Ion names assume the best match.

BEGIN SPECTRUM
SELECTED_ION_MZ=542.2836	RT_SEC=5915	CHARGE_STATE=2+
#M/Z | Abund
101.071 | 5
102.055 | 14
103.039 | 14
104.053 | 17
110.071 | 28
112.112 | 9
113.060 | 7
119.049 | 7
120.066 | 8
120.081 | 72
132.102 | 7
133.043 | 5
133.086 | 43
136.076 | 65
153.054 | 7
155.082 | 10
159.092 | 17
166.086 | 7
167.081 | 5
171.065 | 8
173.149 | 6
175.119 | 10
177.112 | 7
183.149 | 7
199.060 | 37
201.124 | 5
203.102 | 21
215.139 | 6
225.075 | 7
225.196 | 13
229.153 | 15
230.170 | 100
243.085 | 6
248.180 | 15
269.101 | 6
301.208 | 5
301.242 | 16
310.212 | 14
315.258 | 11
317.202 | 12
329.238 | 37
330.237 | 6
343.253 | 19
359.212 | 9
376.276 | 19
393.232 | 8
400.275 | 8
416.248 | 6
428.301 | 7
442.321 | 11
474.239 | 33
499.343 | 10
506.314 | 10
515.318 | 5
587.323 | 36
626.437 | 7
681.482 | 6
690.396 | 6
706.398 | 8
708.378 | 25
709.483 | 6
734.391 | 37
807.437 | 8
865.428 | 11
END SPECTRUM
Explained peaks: 120.066 y1 +T; 359.212 b1 +[TMT6plex]-E; 474.239 b2 +D; 587.323 b3 +I; 734.391 b4 +F; 865.428 b5 +M; 102.055 y1-H2O; 201.124 y2-H2O; 706.398 a4; 104.053 imm. M; 120.081 imm. F; 230.170 tag ion
Peptide: [TMT6plex]-EDIFMVT (secure, 98%)
Modifications: a TMT 6/10/11-plex tag on the N-terminus
Elemental formula: C46[13C]4H79N8[15N]O15S
Monoisotopic mass: 1082.5521 Da
Precursor error: +0.5 ppm
Share of listed intensity explained: 35%
Organism: Equus caballus
Observed mass: 1082.553 Da

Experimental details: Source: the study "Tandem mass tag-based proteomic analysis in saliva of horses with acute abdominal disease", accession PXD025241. The sample is from Equus caballus. Experimental condition: material: saliva; mixed conditions: acute abdominal disease and healthy horses with pooled internal standard. Protease: trypsin. Instrument for these spectra: Q Exactive Plus.